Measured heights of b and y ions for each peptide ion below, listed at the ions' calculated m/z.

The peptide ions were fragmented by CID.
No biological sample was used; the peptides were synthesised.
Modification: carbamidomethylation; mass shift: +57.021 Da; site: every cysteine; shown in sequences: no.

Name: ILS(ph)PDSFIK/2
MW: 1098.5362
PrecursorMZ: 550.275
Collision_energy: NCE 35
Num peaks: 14
227.175 30 b2
260.197 5 y2
353.692 3 y6²⁺
394.174 32 b3
407.265 5 y3
437.191 1 y7²⁺
494.297 46 y4
606.253 6 b5
609.324 7 y5
706.377 65 y6
840.354 2 b7
873.375 100 y7
953.438 3 b8
986.459 10 y8

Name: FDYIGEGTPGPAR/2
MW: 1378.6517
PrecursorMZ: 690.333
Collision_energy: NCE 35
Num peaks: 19
263.103 3 b2
343.209 2 y3
392.701 1 y8²⁺
400.230 3 y4
426.166 26 b3
497.283 100 y5
539.250 18 b4
559.285 15 y11²⁺
596.271 5 b5
598.331 14 y6
655.352 37 y7
725.314 17 b6
782.336 7 b7
784.395 11 y8
841.416 66 y9
883.383 46 b8
954.500 14 y10
1117.564 2 y11
1205.547 2 b12

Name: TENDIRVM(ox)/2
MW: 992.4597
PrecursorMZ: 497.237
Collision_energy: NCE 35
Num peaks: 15
166.053 6 y1
231.098 42 b2
265.122 13 y2
345.140 3 b3
382.192 5 y6²⁺
414.714 2 b7²⁺
421.223 35 y3
446.713 3 y7²⁺
460.167 17 b4
534.307 26 y4
573.251 8 b5
649.334 16 y5
729.353 12 b6
763.377 100 y6
828.421 10 b7

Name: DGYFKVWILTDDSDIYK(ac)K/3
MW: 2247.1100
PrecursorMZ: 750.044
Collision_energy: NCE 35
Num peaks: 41
317.218 13 y2
336.119 6 b3
354.700 1 y5²⁺
448.719 2 b7²⁺
455.729 2 y7²⁺
480.282 41 y3
483.187 6 b4
505.261 8 b8²⁺
513.243 3 y8²⁺
561.803 21 b9²⁺
563.767 25 y9²⁺
593.366 16 y4
611.282 20 b5
612.327 30 b10²⁺
620.309 24 y10²⁺
669.840 8 b11²⁺
676.851 10 y11²⁺
708.393 20 y5
710.351 13 b6
727.354 35 b12²⁺
769.891 8 y12²⁺
770.870 14 b13²⁺
795.425 21 y6
819.425 7 y13²⁺
828.383 22 b14²⁺
883.472 4 y14²⁺
884.925 27 b15²⁺
896.430 19 b7
910.452 27 y7
957.006 19 y15²⁺
966.457 23 b16²⁺
1009.514 43 b8
1025.479 29 y8
1038.538 6 y16²⁺
1051.510 100 b17²⁺
1122.598 21 b9
1126.526 31 y9
1223.646 5 b10
1239.610 7 y10
1352.694 5 y11
1655.759 1 b14

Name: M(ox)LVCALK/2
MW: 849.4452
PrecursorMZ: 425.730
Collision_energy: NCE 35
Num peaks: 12
147.113 12 y1
260.197 11 y2
261.127 30 b2
295.670 5 y5²⁺
331.234 8 y3
360.195 29 b3
491.265 40 y4
520.226 2 b4
590.333 100 y5
591.263 38 b5
703.417 13 y6
704.347 21 b6

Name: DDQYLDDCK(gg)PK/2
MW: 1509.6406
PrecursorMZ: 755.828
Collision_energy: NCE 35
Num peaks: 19
231.061 4 b2
244.166 13 y2
359.120 24 b3
486.303 11 y3
495.240 4 y7²⁺
522.183 40 b4
576.771 4 y8²⁺
634.248 9 b9²⁺
635.267 29 b5
640.801 10 y9²⁺
646.334 36 y4
698.314 28 y10²⁺
761.361 12 y5
865.321 8 b7
876.388 100 y6
989.472 72 y7
1025.352 4 b8
1152.535 31 y8
1267.490 16 b9

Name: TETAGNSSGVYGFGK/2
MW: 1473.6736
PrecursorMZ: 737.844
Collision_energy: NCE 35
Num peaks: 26
231.098 15 b2
332.145 12 b3
351.203 12 y3
403.182 8 b4
408.224 60 y4
460.204 5 b5
536.757 8 y11²⁺
571.287 100 y5
572.275 27 y12²⁺
574.247 10 b6
622.799 85 y13²⁺
661.279 12 b7
670.356 10 y6
687.320 2 y14²⁺
727.377 32 y7
814.409 50 y8
901.441 58 y9
904.401 22 b10
1015.484 32 y10
1067.464 20 b11
1072.506 92 y11
1124.485 8 b12
1143.543 48 y12
1244.591 45 y13
1271.554 27 b13
1328.575 2 b14

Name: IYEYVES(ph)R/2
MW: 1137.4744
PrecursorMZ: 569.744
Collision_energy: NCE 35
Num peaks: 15
175.119 6 y1
277.155 84 b2
285.618 3 y4²⁺
342.117 14 y2
367.149 3 y5²⁺
406.197 41 b3
431.671 3 y6²⁺
471.160 37 y3
513.202 16 y7²⁺
668.329 19 b5
733.292 88 y5
797.372 9 b6
862.334 100 y6
964.370 4 b7
1025.398 13 y7

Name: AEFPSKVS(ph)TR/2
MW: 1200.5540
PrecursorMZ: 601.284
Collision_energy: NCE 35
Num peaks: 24
175.119 1 y1
201.087 6 b2
276.167 16 y2
330.671 3 b6²⁺
348.155 8 b3
379.184 24 y6²⁺
380.205 1 b7²⁺
427.710 27 y7²⁺
443.165 18 y3
445.208 3 b4
463.705 2 b8²⁺
501.244 100 y8²⁺
514.228 3 b9²⁺
532.240 2 b5
542.233 5 y4
565.766 4 y9²⁺
660.335 3 b6
670.328 2 y5
757.360 10 y6
759.404 9 b7
854.413 37 y7
926.402 3 b8
1001.482 4 y8
1027.450 1 b9

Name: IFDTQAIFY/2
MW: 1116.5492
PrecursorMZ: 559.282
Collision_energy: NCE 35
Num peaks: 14
182.081 22 y1
261.160 6 b2
329.150 89 y2
376.187 3 b3
442.234 12 y3
477.234 32 b4
513.271 37 y4
605.293 21 b5
641.329 2 y5
676.330 14 b6
742.377 1 y6
789.414 100 b7
857.404 2 y7
936.483 60 b8

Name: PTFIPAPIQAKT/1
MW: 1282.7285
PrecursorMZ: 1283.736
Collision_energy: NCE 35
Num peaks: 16
447.256 5 y4
459.260 4 b4
556.313 3 b5
560.340 4 y5
627.350 7 b6
657.393 54 y6
724.403 3 b7
728.430 4 y7
825.483 100 y8
837.487 9 b8
938.567 12 y9
965.545 6 b9
1036.583 10 b10
1085.635 3 y10
1164.678 7 b11
1186.683 2 y11

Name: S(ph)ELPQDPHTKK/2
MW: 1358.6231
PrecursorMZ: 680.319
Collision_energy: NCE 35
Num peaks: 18
275.208 1 y2
297.048 3 b2
376.255 3 y3
410.132 15 b3
475.756 53 y8²⁺
513.314 1 y4
532.298 51 y9²⁺
596.820 12 y10²⁺
607.266 2 b10²⁺
610.367 100 y5
635.244 3 b5
725.394 5 y6
750.271 23 b6
853.453 1 y7
950.505 42 y8
984.382 2 b8
1085.430 1 b9
1213.525 2 b10